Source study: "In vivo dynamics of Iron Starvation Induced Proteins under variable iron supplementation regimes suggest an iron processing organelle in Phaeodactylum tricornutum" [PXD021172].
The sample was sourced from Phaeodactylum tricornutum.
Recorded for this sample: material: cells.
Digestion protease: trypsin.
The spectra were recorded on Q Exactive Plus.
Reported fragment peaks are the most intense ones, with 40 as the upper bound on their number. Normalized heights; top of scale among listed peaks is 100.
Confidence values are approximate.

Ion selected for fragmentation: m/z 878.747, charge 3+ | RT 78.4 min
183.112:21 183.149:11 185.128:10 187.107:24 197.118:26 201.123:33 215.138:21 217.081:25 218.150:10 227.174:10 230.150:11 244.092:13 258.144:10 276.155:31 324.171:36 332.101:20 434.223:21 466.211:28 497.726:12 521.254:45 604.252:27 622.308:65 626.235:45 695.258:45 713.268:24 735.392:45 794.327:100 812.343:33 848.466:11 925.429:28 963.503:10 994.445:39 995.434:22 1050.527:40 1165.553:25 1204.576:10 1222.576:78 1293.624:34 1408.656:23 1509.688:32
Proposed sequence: [Carbamidomethyl]-FFNC[Carbamidomethyl]SVLSITDAGDSDILTSGTKE
ID confidence: likely
Alternative assignments: none
Observed mass: 2633.219 Da
Fragment ions:
183.112 21 internal-LS-H2O
183.149 11 unassigned
185.128 10 unassigned
187.107 24 internal-SV
197.118 26 unassigned
201.123 33 internal-LS
215.138 21 internal-IT
217.081 25 internal-TD
218.150 10 unassigned
227.174 10 internal-IL
230.150 11 internal-TK
244.092 13 internal-DAG
258.144 10 y2-H2O
276.155 31 y2
324.171 36 a2
332.101 20 unassigned
434.223 21 y4
466.211 28 b3
497.726 12 unassigned
521.254 45 y5
604.252 27 unassigned
622.308 65 y6
626.235 45 b4
695.258 45 b5-H2O
713.268 24 b5
735.392 45 y7
794.327 100 b6-H2O
812.343 33 b6
848.466 11 y8
925.429 28 b7
963.503 10 y9
994.445 39 b8-H2O
995.434 22 b8-NH3
1050.527 40 y10
1165.553 25 y11
1204.576 10 y12-H2O
1222.576 78 y12
1293.624 34 y13
1408.656 23 y14
1509.688 32 y15